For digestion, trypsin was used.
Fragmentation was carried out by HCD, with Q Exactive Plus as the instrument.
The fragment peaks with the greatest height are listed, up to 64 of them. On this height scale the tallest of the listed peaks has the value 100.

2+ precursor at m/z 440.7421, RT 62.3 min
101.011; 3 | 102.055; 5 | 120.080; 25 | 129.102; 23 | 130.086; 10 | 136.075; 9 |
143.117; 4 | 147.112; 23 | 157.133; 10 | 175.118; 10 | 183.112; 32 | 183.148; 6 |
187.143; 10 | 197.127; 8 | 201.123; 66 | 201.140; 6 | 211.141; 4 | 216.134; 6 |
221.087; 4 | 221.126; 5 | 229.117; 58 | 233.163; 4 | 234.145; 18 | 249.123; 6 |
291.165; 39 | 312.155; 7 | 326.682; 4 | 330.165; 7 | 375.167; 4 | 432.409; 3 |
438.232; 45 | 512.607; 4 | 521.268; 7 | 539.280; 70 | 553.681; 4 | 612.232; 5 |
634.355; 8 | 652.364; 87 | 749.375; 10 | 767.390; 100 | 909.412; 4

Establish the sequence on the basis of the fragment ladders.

The 2+ precursor ion, m/z 440.7421, has neutral mass 879.470 Da.

The y ions, taken from the C-terminus, build up from water plus a proton (19.018):
y1 147.112: +128.094 = K
y2 234.145: +87.033 = S
y3 291.165: +57.020 = G
y4 438.232: +147.067 = F
y5 539.280: +101.048 = T
y6 652.364: +113.084 = L/I
y7 767.390: +115.026 = D
From: last y ion; to: whole peptide (MH+); difference: 113.09 = L/I

Spectrum assigned to LDITFGSK (calc. 879.470 Da). Caveat: nothing in these steps tells L from I.

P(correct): 0.99
Explained peaks:
ion	m/z
y1	147.112
y2	234.145
y3	291.165
y4	438.232
y5	539.280
y6	652.364
y6++	326.682
y7	767.390
b2	229.117
y1-H2O	129.102
y1-NH3	130.086
y2-H2O	216.134
y5-H2O	521.268
y6-H2O	634.355
y7-H2O	749.375
a2	201.123
internal TF-CO	221.126
internal TF	249.123
internal DIT-H2O	312.155
internal DIT	330.165
Imm-F	120.080